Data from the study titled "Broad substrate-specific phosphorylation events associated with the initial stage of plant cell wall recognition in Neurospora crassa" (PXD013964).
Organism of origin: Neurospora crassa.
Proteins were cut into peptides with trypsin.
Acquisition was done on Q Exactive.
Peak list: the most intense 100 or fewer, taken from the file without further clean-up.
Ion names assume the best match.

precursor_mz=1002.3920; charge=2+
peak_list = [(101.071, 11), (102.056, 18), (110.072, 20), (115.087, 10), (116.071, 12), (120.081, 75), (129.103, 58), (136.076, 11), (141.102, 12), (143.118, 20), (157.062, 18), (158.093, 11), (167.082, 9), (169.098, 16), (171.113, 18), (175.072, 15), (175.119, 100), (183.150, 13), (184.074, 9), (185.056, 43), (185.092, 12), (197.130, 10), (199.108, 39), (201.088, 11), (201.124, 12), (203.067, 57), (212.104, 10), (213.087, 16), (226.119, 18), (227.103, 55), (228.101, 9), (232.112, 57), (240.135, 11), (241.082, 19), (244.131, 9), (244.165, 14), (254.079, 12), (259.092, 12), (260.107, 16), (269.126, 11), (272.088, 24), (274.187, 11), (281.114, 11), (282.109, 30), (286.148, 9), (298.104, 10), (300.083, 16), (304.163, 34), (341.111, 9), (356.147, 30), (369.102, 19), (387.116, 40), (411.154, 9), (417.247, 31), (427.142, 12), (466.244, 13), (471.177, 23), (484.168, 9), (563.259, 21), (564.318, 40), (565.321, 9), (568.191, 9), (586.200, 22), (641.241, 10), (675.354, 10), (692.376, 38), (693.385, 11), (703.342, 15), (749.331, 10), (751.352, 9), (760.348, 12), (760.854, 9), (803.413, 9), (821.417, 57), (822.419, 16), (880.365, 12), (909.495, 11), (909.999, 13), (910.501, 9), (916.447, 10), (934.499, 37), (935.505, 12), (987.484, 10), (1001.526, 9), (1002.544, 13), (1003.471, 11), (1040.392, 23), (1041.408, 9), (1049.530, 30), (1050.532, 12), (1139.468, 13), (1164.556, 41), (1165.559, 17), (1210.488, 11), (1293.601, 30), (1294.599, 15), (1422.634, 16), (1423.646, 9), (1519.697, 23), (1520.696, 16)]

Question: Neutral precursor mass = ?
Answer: 2002.769 Da; that is (m/z − 1.00728) times 2.

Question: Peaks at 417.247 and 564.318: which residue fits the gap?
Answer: A gap of 147.071 fits phenylalanine (F), residue mass 147.068.

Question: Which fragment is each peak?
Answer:
101.071,Q immonium
102.056,E immonium
120.081,F immonium
158.093,y1-NH3
175.072,a2
175.119,y1
185.056,b2-H2O
185.092,internal-DP-CO
199.108,internal-PE-CO
203.067,b2
213.087,internal-DP
227.103,internal-PE
241.082,internal-EE-H2O
259.092,internal-EE
272.088,b3-H3PO4
304.163,y2
356.147,internal-PEE
387.116,b4-H3PO4
417.247,y3
471.177,internal-DPEE
484.168,b5-H3PO4
564.318,y4
565.321,y4+i
586.200,internal-PEEDD
675.354,y5-NH3
692.376,y5
693.385,y5+i
751.352,y12-H2O²⁺
760.348,y12²⁺
760.854,y12²⁺+i
803.413,y6-H2O
821.417,y6
822.419,y6+i
934.499,y7
935.505,y7+i
1049.530,y8
1050.532,y8+i
1164.556,y9
1165.559,y9+i
1293.601,y10
1294.599,y10+i
1422.634,y11
1423.646,y11+i
1519.697,y12
1520.696,y12+i

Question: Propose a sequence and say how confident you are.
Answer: SDS(+79.97)DPEEDDIEQFLER (confidence 0.95)

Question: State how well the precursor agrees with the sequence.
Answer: The error is +0.7 ppm relative to the theoretical m/z of 1002.3913.